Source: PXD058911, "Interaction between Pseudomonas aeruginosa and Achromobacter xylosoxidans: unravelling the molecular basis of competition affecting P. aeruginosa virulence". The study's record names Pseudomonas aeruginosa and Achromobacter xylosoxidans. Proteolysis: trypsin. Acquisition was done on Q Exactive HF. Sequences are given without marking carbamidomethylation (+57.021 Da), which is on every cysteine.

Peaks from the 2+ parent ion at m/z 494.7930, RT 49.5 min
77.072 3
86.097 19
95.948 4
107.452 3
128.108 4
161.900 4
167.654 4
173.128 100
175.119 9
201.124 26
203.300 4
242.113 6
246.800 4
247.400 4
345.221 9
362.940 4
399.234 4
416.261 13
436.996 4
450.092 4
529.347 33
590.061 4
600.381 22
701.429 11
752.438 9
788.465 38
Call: SLSTALAGIR (near certain, 99%)
Chemical formula: C42H77N13O14 | Precursor mass error: +0.2 ppm | Explained intensity: 81% | Bond coverage: 7 of 9 | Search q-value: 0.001 | Protein match: Secreted exoenzyme S (exoS, G3XDA1)
Peak labels:
175.119  y1 +R
345.221  y3 +GI
416.261  y4 +A
529.347  y5 +L
600.381  y6 +A
701.429  y7 +T
788.465  y8 +S
201.124  b2 +SL
399.234  y4-NH3
173.128  a2
86.097  Imm-L/I